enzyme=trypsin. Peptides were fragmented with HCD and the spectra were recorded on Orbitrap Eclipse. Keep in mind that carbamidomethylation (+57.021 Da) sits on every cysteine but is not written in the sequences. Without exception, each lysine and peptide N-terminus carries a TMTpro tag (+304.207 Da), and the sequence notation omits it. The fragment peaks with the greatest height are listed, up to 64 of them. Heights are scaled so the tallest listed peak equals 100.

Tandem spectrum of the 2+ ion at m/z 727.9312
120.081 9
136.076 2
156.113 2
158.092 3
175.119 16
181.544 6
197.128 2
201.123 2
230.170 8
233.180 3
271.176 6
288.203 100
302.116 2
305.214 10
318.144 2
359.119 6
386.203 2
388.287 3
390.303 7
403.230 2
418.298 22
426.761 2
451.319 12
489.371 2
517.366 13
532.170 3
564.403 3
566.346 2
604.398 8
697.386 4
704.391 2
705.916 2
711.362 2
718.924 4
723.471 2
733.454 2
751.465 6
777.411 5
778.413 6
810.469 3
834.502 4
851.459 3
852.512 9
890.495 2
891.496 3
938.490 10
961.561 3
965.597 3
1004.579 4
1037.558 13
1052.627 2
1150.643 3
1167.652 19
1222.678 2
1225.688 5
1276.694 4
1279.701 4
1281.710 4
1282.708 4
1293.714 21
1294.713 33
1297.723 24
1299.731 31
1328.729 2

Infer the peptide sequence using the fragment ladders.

A neutral mass of 1453.848 Da follows from the precursor at m/z 727.9312 with charge 2+.

With water plus a proton (19.018) as the starting point, the y ladder from the C-terminus reads:
y1 175.119: +156.101 = R
y2 288.203: +113.084 = L/I
y3 403.230: +115.027 = D
y 704.391: +301.161 = a gap (residues unknown)
y 851.459: +147.068 = F
y 938.490: +87.031 = S
y 1037.558: +99.068 = V
From the end of the y ladder to the whole peptide (MH+): 417.30 = L/I with the terminal +304.21

b series | from N-terminus | start H+ (1.007):
b1 418.298: +417.291 = L/I with the terminal +304.21
b2 517.366: +99.068 = V
b3 604.398: +87.032 = S
b4 751.465: +147.067 = F
b5 852.512: +101.047 = T
b6 965.597: +113.085 = L/I
b7 1052.627: +87.030 = S
b8 1167.652: +115.025 = D
Last b ion to whole peptide (MH+, less water): 269.19 = possibly L/I + R

The matched peptide is LVSFTLSDLR, calculated mass 1453.847 Da. Note that the steps do not separate L from I.

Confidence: 0.99
Interpreted peaks: imm. F = 120.081, y1-NH3 = 158.092, y1 = 175.119, LS internal = 201.123, y2-NH3 = 271.176, y2 = 288.203, tag ion = 305.214, y3-NH3 = 386.203, a1 = 390.303, y3 = 403.230, b1 = 418.298, a2 = 489.371, b2 = 517.366, b3 = 604.398, y6 = 704.391, precursor-H2O++ = 718.924, a4 = 723.471, b4-H2O = 733.454, b4 = 751.465, b5-H2O = 834.502, y7 = 851.459, b5 = 852.512, y8 = 938.490, b6 = 965.597, y9 = 1037.558, b7 = 1052.627, b8 = 1167.652